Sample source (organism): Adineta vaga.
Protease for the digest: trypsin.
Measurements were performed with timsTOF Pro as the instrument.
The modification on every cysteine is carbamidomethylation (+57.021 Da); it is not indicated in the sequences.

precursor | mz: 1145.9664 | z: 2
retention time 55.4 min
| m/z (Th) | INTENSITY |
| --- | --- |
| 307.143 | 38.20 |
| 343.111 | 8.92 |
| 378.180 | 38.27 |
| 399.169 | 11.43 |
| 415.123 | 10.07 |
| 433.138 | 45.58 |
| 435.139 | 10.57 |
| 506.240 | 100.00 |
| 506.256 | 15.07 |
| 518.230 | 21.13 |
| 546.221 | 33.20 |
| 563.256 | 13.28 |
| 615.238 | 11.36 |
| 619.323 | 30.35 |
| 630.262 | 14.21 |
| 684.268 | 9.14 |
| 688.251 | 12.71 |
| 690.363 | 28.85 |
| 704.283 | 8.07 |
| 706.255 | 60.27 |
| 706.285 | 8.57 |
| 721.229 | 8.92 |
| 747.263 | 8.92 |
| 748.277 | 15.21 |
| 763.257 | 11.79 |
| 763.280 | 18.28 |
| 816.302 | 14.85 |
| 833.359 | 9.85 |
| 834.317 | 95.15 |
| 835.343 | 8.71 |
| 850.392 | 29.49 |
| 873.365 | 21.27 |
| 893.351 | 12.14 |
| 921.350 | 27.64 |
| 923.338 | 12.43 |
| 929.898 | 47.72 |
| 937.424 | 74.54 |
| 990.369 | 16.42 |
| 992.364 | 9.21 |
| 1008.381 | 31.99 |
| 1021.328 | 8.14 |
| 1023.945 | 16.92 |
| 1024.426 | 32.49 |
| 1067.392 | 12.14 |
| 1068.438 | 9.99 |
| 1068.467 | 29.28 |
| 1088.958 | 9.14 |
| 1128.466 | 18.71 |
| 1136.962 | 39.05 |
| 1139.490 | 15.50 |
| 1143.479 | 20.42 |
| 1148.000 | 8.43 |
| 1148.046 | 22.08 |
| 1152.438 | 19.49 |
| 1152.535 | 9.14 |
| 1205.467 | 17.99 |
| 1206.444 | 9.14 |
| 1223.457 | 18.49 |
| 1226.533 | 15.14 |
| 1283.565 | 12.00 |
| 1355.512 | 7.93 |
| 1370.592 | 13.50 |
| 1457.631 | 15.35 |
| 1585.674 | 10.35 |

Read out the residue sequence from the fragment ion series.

For precursor m/z 1145.9664 and charge 2+: neutral mass 2289.918 Da.

y-ion ladder, read starting at the C-terminus, from H2O plus a proton (19.018):
y2 307.143: +288.125 = a gap (could be C(+57.02) + K, in either order)
y3 378.180: +71.037 = A
y4 506.240: +128.060 = Q
y5 619.323: +113.083 = L/I
y6 690.363: +71.040 = A
y7 850.392: +160.029 = C(+57.02)
y8 937.424: +87.032 = S
y9 1068.467: +131.043 = M
y10 1139.490: +71.023 = A
y11 1226.533: +87.043 = S
y12 1283.565: +57.032 = G
y13 1370.592: +87.027 = S
y14 1457.631: +87.039 = S
y ion 1585.674: +128.043 = a gap (could be Q, or A + G, in either order)
Remainder from the last y ion to MH+: 705.25 = a gap, left open

Here is the b series, read from the N-terminus and starting from a proton (1.007):
b ion 433.138: +432.131 = a gap, left open
b ion 546.221: +113.083 = L/I
b ion 706.255: +160.034 = C(+57.02)
b ion 763.280: +57.025 = G
b ion 834.317: +71.037 = A
b ion 921.350: +87.033 = S
b ion 1008.381: +87.031 = S
b ion 1152.438: +144.057 = a gap (could be G + S, in either order)
b ion 1223.457: +71.019 = A

These singly charged ions give only part of the sequence: [432.131]LCGASSGSAMSCALQA[288.125]. L stands for leucine or isoleucine, which have the same mass.

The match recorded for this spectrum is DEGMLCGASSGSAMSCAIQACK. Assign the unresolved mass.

- DEGM: calculated 432.131, observed 432.131
- C(+57.02)K: calculated 288.126, observed 288.125
Whole peptide: calculated 2289.916 Da, measured 2289.918.

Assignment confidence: secure, 99%
Peak assignments: y2+ 307.143, y3+ 378.180, b4-H2O+ 415.123, b4+ 433.138, y4+ 506.240, a5+ 518.230, b5+ 546.221, y5+ 619.323, b6-H2O+ 688.251, y6+ 690.363, b6+ 706.255, b7+ 763.280, b8-H2O+ 816.302, y7-NH3+ 833.359, b8+ 834.317, y7+ 850.392, y17++ 873.365, a9+ 893.351, b9+ 921.350, y18++ 929.898, y8+ 937.424, b10-H2O+ 990.369, b10+ 1008.381, y20++ 1023.945, y9+ 1068.467, prec-H2O++ 1136.962, y10+ 1139.490, b12+ 1152.438, b13-H2O+ 1205.467, b13+ 1223.457, y11+ 1226.533, y12+ 1283.565, y13+ 1370.592, y14+ 1457.631, y16+ 1585.674